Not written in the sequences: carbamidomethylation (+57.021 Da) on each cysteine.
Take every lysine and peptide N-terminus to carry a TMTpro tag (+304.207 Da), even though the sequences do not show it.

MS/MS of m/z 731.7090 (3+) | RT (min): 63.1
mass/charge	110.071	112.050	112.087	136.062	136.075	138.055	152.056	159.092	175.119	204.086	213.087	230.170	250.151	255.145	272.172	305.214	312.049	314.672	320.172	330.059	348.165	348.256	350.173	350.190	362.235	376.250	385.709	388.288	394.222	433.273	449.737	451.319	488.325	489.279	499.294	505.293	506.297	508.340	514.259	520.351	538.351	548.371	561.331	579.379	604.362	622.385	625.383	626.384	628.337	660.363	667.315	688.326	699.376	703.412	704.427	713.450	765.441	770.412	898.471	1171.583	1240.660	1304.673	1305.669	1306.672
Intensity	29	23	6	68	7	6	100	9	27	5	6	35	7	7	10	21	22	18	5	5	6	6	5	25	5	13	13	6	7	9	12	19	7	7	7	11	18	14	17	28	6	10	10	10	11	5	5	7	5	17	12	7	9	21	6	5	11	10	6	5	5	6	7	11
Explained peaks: 451.319 y1, 508.340 y2, 579.379 y3, 765.441 y5, 362.235 b1, 499.294 b2, 250.151 b2++, 628.337 b3, 314.672 b3++, 699.376 b4, 350.190 b4++, 770.412 b5, 385.709 b5++, 898.471 b6, 449.737 b6++, 514.259 b7++, 110.071 immonium H, 159.092 immonium W, 305.214 whole tag
Candidate peptides:
  GHEAAQEWSQGEAGK - very strong, 99%
Precursor error: -2.5 ppm | Matched intensity: 29% | Bonds covered: 11 of 14 | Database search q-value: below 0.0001 | Protein: Speckle targeted PIP5K1A-regulated poly(A) polymerase (TUT1, Q9H6E5) | Location: 742-756 | Species: Homo sapiens | Precursor neutral mass: 2192.105 Da | Residues whose order the peaks leave open: W8-Q10, G11-E12

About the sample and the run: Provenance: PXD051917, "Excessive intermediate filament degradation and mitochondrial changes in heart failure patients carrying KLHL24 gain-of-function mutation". The sample analysed here came from Homo sapiens. Digest: trypsin. Spectra from Orbitrap Exploris 480, fragmentation method HCD.